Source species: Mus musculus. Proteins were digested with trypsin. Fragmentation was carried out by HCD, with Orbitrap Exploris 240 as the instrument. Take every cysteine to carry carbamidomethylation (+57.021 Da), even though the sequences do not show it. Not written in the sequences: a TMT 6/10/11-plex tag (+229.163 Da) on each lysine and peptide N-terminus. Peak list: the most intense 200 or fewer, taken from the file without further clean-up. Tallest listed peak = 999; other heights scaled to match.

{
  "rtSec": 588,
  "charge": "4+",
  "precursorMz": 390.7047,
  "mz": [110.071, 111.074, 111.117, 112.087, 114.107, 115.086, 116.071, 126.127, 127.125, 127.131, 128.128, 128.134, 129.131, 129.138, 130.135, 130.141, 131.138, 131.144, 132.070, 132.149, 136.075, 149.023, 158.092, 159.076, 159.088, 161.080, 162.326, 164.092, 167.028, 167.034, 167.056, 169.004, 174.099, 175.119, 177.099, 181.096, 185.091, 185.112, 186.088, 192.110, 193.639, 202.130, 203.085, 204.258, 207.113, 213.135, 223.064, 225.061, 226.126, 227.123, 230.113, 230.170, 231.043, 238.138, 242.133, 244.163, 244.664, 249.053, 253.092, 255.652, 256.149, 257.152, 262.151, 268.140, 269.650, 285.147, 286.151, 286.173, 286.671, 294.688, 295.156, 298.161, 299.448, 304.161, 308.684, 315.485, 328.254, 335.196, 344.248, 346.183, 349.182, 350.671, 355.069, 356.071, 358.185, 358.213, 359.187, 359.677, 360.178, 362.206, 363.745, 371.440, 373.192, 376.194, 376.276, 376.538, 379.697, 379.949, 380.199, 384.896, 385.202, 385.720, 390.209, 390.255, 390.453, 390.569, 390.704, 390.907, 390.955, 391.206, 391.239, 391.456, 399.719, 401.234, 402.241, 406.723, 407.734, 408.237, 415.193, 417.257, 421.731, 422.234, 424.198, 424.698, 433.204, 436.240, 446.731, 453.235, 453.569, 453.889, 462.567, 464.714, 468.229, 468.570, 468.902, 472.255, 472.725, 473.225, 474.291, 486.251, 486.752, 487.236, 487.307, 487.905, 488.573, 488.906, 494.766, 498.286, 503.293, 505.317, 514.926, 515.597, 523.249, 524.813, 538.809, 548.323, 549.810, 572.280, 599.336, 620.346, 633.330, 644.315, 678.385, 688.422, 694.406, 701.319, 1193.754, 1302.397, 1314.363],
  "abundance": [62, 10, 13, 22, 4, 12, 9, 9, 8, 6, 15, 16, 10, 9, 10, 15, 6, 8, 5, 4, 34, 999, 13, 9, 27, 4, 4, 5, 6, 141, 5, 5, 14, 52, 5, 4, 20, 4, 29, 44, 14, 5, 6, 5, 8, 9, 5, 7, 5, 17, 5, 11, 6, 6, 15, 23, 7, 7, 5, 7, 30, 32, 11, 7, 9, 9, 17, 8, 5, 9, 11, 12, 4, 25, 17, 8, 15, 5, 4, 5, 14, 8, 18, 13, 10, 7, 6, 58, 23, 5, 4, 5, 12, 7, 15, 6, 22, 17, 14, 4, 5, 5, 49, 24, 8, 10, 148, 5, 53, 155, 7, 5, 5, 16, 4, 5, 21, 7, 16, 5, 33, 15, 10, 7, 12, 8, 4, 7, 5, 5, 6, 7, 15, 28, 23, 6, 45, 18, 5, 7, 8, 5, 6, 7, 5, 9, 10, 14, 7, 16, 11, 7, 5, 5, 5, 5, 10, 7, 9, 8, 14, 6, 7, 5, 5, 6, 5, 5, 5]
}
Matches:
  RETPEEREER - almost certain, 99%
Precursor error: -0.3 ppm | Share of listed intensity explained: 24% | Backbone bonds with an ion: 9 of 9 | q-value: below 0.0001
Peak annotations: imm R-NH3 (112.087) | reporter ion (126.127) | reporter ion (127.125) | reporter ion (127.131) | reporter ion (128.128) | reporter ion (128.134) | reporter ion (129.131) | reporter ion (129.138) | reporter ion (130.135) | reporter ion (130.141) | reporter ion (131.138) | reporter ion (131.144) | y1-NH3+ (158.092) | y1+ (175.119) | b1++ (193.639) | intact tag (230.170) | y2-H2O+ (286.151) | y4++ (295.156) | y2+ (304.161) | b3++ (308.684) | y7+++ (315.485) | y5-H2O++ (350.671) | y5++ (359.677) | y5++ M+1 (360.178) | b7+++ (376.538) | precursor++++ (390.704) | precursor++++ M+1 (390.955) | y3-H2O+ (415.193) | b5++ (421.731) | b5++ M+1 (422.234) | y6++ (424.198) | y6++ M+1 (424.698) | y3+ (433.204) | b9+++ (462.567) | y7++ (472.725) | y7++ M+1 (473.225) | b6++ (486.251) | b6++ M+1 (486.752) | b2-NH3+ (498.286) | y8++ (523.249) | y4-NH3+ (572.280) | b3-NH3+ (599.336) | y5-NH3+ (701.319)